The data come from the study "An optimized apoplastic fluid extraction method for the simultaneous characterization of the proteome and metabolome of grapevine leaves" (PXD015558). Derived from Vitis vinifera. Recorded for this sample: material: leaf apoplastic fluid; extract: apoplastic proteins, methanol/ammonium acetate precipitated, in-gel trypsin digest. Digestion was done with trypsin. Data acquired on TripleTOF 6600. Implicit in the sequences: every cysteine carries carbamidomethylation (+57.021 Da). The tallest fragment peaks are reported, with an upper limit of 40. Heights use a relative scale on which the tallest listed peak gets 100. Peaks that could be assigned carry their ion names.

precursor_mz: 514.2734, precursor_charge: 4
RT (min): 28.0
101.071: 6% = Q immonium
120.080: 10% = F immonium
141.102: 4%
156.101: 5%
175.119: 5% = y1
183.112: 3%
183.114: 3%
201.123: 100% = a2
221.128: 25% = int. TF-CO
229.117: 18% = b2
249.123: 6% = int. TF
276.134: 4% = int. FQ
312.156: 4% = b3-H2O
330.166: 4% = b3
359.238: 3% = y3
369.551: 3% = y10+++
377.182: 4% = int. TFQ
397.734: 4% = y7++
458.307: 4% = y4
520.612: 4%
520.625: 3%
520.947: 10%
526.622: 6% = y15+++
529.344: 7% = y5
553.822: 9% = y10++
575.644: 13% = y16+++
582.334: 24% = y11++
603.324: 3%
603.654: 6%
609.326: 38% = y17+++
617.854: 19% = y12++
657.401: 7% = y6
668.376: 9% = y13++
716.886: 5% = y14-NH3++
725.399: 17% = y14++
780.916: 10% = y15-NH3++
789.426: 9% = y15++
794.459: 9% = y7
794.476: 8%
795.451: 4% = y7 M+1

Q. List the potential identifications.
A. DITFQNTAGPSKHQAVALR (99%)

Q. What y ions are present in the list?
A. y1, y3, y4, y5, y6, y7, y10, y11, y12, y13, y14, y15, y16 and y17.